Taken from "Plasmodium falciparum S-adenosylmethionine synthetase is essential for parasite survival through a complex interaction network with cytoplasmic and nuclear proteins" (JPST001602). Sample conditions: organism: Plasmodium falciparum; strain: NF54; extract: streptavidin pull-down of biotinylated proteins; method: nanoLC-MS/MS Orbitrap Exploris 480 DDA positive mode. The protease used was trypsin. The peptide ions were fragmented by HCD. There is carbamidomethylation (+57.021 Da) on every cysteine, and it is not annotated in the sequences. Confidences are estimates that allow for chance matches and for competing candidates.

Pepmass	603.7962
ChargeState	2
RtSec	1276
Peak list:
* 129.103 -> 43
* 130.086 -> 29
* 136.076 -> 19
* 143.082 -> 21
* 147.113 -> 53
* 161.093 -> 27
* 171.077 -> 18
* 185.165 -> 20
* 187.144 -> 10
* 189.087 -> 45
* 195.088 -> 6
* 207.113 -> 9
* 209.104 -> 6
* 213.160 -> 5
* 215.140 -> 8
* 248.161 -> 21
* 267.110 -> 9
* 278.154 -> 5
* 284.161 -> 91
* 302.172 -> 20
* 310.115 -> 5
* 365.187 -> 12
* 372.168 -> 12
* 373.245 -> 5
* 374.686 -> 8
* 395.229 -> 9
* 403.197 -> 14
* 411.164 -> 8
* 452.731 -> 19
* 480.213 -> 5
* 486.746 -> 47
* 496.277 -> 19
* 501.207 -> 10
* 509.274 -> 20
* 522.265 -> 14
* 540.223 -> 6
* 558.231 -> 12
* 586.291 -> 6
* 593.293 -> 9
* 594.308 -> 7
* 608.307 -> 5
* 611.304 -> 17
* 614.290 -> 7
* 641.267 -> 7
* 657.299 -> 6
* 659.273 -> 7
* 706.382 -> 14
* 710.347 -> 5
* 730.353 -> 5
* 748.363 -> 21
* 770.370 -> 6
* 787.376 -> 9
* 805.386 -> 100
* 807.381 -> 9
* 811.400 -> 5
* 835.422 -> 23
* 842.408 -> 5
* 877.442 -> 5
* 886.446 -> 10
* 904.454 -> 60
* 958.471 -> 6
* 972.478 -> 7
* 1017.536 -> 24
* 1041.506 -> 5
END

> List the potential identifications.
YAHEIIDSMK
Confidence: very high, 99%

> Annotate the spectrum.
- 129.103: y1-18
- 130.086: y1-17
- 136.076: imm Y
- 147.113: y1
- 207.113: a2
- 278.154: y2
- 365.187: y3
- 372.168: b3
- 480.213: y4
- 486.746: y8^2+
- 501.207: b4
- 522.265: y9^2+
- 593.293: y5
- 614.290: b5
- 706.382: y6
- 835.422: y7
- 842.408: b7
- 972.478: y8
Likely co-fragmented peptide: STLVGHDTFTK (2+, m/z 603.31): b2 189.087, y2 248.161, b3 302.172, y3 395.229, y4 496.277, y5 611.304, b7 710.347, y6 748.363, y7 805.386, b8 811.400, y8 904.454, b9 958.471, y9 1017.536